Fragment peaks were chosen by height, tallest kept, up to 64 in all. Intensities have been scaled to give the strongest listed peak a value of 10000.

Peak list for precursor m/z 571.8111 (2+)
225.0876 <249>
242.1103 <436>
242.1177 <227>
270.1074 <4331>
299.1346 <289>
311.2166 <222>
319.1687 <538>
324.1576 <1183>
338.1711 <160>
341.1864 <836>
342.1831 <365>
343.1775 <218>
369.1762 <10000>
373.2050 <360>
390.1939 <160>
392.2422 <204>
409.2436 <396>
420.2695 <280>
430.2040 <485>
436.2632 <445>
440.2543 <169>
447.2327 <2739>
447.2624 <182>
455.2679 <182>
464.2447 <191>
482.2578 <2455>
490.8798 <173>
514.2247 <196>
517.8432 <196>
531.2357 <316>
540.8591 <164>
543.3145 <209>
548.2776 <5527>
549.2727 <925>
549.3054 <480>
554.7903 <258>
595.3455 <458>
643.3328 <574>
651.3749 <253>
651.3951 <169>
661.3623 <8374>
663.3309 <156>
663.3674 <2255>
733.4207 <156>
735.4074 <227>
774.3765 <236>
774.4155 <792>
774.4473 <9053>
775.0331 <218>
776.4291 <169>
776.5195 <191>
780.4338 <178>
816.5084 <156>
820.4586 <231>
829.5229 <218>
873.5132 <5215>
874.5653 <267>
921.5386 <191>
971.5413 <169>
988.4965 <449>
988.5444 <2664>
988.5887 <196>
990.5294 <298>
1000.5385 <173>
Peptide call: (cam)-PDVILTGASGR (85%)
Molecular formula: C48H83N15O17
Calculated mass: 1141.6091 Da
Error: -1.3 ppm
Matched intensity: 77%
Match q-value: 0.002
Precursor neutral mass: 1141.608 Da
Order not shown by the fragments: G7-A8, S9-R11
Fragment matches:
319.1687 → y3
447.2327 → y5
548.2776 → y6
661.3623 → y7
774.4473 → y8
873.5132 → y9
988.5444 → y10
270.1074 → b2
369.1762 → b3
482.2578 → b4
595.3455 → b5
430.2040 → y5-17
464.2447 → b4-18
735.4074 → b7-18
242.1103 → a2
341.1864 → a3

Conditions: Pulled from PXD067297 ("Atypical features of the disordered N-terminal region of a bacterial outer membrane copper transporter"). Sample: Caulobacter vibrioides NA1000. Conditions of this sample: strain: NA1000; medium: PYE. The digesting enzyme was trypsin. Mass spectrometer: timsTOF Pro.